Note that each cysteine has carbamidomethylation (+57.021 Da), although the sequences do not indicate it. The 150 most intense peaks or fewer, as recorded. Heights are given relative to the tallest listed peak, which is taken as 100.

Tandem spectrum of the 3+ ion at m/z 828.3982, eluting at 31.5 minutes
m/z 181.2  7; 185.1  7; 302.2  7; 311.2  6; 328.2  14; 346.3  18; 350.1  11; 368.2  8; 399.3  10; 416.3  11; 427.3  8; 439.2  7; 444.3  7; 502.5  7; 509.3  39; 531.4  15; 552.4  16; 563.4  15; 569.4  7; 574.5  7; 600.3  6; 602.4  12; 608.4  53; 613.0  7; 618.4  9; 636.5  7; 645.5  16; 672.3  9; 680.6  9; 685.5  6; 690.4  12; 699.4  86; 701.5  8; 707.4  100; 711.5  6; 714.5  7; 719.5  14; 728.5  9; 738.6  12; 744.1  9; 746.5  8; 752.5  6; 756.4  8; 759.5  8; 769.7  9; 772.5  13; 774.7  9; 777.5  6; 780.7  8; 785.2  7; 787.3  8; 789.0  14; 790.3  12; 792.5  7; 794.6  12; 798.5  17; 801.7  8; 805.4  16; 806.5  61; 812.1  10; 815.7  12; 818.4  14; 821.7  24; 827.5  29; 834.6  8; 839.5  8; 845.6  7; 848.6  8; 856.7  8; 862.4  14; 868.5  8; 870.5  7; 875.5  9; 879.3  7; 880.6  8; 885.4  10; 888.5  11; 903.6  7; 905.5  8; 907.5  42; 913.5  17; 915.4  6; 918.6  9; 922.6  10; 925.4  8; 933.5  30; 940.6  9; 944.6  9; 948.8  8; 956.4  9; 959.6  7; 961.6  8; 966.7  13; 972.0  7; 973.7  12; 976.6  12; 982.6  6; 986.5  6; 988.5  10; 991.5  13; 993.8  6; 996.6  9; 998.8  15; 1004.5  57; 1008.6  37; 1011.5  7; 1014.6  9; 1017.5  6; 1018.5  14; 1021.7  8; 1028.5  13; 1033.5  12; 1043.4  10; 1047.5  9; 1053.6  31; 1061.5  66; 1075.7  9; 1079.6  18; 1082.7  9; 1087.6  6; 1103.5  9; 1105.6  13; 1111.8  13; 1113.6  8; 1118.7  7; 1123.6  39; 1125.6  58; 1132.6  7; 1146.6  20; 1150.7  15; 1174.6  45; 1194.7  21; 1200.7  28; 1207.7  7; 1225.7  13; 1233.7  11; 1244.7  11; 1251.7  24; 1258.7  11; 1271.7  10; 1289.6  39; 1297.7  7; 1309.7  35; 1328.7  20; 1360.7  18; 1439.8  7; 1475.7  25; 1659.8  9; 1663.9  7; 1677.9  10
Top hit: ADFAERN[+0.9840]GAAGIDADTTVVVYGGGR (favoured) or ADFAER[+0.9840]NGAAGIDADTTVVVYGGGR (outside chance)
Precursor neutral mass: 2482.173 Da
Labelled peaks (first sequence):
| m/z | ion |
|---|---|
| 328.2 | y4-H2O |
| 346.3 | y4 |
| 509.3 | y5 |
| 531.4 | b11++ |
| 608.4 | y6 |
| 636.5 | b13-H2O++ |
| 645.5 | b13++ |
| 690.4 | b6 |
| 707.4 | y7 |
| 738.6 | b15++ |
| 787.3 | b7-H2O |
| 789.0 | b16++ |
| 805.4 | b7 |
| 806.5 | y8 |
| 839.5 | b17++ |
| 862.4 | b8 |
| 907.5 | y9 |
| 915.4 | b9-H2O |
| 933.5 | b9 |
| 986.5 | b10-H2O |
| 991.5 | y10-NH3 |
| 1004.5 | b10 |
| 1008.6 | y10 |
| 1033.5 | a11 |
| 1061.5 | b11 |
| 1075.7 | y22++ |
| 1105.6 | y11-H2O |
| 1123.6 | y11 |
| 1174.6 | b12 |
| 1194.7 | y12 |
| 1271.7 | b13-H2O |
| 1289.6 | b13 |
| 1309.7 | y13 |
| 1360.7 | b14 |
| 1475.7 | b15 |
| 1659.8 | b17-H2O |
| 1677.9 | b17 |

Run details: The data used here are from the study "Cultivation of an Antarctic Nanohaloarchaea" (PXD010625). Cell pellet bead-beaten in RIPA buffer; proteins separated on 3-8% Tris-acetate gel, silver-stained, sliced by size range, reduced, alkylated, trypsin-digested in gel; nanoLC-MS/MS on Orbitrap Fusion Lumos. Cleavage enzyme: trypsin. Data were collected on Orbitrap Fusion Lumos. Low-resolution MS/MS; allow 0.5 m/z on fragment masses.